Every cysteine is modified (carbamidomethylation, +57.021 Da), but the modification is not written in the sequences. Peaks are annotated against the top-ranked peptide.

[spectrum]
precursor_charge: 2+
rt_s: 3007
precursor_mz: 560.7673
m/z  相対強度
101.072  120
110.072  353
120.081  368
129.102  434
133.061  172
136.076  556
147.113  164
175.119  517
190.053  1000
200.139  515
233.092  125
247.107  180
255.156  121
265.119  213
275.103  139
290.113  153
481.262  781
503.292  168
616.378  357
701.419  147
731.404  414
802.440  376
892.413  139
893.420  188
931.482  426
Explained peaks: 190.05 -> b(1)+; 175.12 -> y(1)+; 931.48 -> y(8)+; 731.40 -> y(6)+; 802.44 -> y(7)+; 616.38 -> y(5)+; 503.29 -> y(4)+
Rank 1: [Acetyl]-M[Oxidation]EADITNLR (99%)
Mass error: -2.7 ppm
Matched intensity: 40%
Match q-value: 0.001
From protein: Protein Spindly (Spdl1, Q923A2)
Protein positions: 1-9
Protein's organism: Mus musculus
Neutral mass: 1119.520 Da

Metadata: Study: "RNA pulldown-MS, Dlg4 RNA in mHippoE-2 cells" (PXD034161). Origin (species): Mus musculus. Protease used: trypsin. Acquired on Q Exactive HF.